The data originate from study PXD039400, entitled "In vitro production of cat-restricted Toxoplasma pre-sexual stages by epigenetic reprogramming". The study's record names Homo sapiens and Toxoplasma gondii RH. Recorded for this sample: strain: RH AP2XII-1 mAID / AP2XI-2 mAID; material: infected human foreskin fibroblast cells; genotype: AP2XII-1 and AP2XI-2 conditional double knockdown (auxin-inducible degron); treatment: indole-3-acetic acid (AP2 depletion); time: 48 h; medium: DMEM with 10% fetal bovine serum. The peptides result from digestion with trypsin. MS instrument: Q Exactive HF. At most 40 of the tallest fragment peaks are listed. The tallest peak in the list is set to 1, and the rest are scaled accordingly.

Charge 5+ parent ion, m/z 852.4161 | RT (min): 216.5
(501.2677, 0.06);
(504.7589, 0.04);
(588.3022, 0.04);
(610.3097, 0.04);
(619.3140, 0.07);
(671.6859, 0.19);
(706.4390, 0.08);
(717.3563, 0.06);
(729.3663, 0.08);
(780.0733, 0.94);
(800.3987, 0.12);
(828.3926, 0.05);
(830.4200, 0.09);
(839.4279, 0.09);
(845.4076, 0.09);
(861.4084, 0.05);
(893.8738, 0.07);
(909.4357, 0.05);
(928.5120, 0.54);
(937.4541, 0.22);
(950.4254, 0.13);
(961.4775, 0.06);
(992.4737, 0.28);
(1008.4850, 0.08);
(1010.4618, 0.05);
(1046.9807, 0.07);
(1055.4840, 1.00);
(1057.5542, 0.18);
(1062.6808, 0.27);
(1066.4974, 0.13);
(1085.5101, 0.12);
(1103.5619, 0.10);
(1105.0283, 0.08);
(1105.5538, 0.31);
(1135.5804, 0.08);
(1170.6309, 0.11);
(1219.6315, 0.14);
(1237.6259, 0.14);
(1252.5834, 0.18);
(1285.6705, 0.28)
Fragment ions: {"729.3663": "y5", "800.3987": "y6 +A", "937.4541": "y7 +H", "1066.4974": "y8 +E", "1252.5834": "y9 +W", "893.8738": "y13^2", "950.4254": "y14^2 +L", "1055.4840": "y16^2 +PL", "1105.0283": "y17^2 +V", "504.7589": "b9^2", "1237.6259": "b12 +AGT", "619.3140": "b12^2", "839.4279": "b16^2", "961.4775": "b18^2 +PM(ox)", "1046.9807": "y16-17^2", "1219.6315": "b12-18", "610.3097": "b12-18^2", "830.4200": "b16-18^2"}
Call: KVGIEQTHDAGTPITEPM(ox)KVPLLC(cam)C(cam)DVWEHAYYLDR (90%)
Modified residues: oxidation on M18, carbamidomethylation on C24 and carbamidomethylation on C25 | Molecular formula: C188H289N49O58S3 | Mass error: +2.5 ppm | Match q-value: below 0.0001 | From protein: Superoxide dismutase (BN1205_101410, A0A0F7V5R2) | Protein's organism: Toxoplasma gondii | Observed mass: 4257.044 Da